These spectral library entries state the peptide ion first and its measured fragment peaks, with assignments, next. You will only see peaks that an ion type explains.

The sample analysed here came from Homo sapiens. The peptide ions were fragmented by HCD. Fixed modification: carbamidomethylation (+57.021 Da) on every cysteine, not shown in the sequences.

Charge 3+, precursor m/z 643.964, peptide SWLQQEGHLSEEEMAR
-----
110.07; 11 [immonium H]
159.09; 7 [immonium W]
242.15; 12 [int LQ]
246.12; 82 [a2+]
274.12; 94 [b2+]
515.27; 7 [b4+]
551.25; 8 [y9++]
579.76; 8 [y10++]
699.30; 14 [y12-H2O++]
699.80; 28 [y12-NH3++]
708.31; 18 [y12++]
763.34; 19 [y13-H2O++]
763.83; 56 [y13-NH3++]
772.34; 29 [y13++]
811.36; 11 [b7-H2O+]
828.88; 100 [y14++]
851.35; 46 [y7+]
964.44; 17 [y8+]
1158.53; 14 [y10+]
1287.55; 11 [y11+]
-----
Confidence: 0.99

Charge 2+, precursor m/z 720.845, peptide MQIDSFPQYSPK
-----
120.08; 14 [immonium F]
129.10; 11 [y1-H2O+]
130.09; 5 [y1-NH3+]
136.08; 10 [immonium Y]
147.11; 9 [y1+]
198.12; 5 [int PQ-CO]
214.15; 10 [int QI-CO]
226.12; 42 [int PQ]
226.15; 8 [y2-H2O+]
229.12; 5 [int ID]
232.11; 6 [a2+]
242.15; 4 [int QI]
243.08; 28 [b2-NH3+]
244.17; 37 [y2+]
260.11; 100 [b2+]
298.14; 5 [int IDS-H2O]
316.15; 5 [int IDS]
331.20; 32 [y3+]
332.12; 7 [int DSF-H2O]
350.13; 4 [int DSF]
357.18; 4 [int QID]
360.19; 4 [y6++]
373.19; 6 [b3+]
389.18; 20 [int PQY]
476.21; 36 [int PQYS]
476.25; 6 [y4-H2O+]
494.26; 24 [y4+]
536.25; 4 [int FPQY]
573.26; 4 [int PQYSP]
575.25; 4 [b5+]
622.32; 5 [y5+]
646.31; 6 [y11-H2O++]
701.36; 5 [y6-H2O+]
866.44; 15 [y7+]
953.47; 21 [y8+]
1068.50; 50 [y9+]
1181.58; 44 [y10+]
-----
Confidence: 0.99

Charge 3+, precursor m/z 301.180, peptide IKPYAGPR
-----
112.09; 4 [immonium R-NH3]
127.09; 7 [int GP-CO]
136.08; 20 [immonium Y]
136.59; 12 [y2++]
155.08; 4 [int GP]
158.09; 9 [y1-NH3+]
165.10; 4 [y3++]
175.12; 66 [y1+]
226.15; 9 [int KP]
233.13; 49 [int PY-CO]
254.16; 5 [y2-H2O+]
255.15; 19 [y2-NH3+]
261.12; 17 [int PY]
272.17; 46 [y2+]
312.17; 18 [y3-NH3+]
329.19; 100 [y3+]
330.68; 16 [y6++]
332.16; 10 [int PYA]
383.20; 12 [y4-NH3+]
386.22; 10 [y7-NH3++]
394.72; 7 [y7++]
400.23; 78 [y4+]
563.29; 50 [y5+]
643.32; 4 [y6-NH3+]
660.35; 87 [y6+]
-----
Confidence: 0.99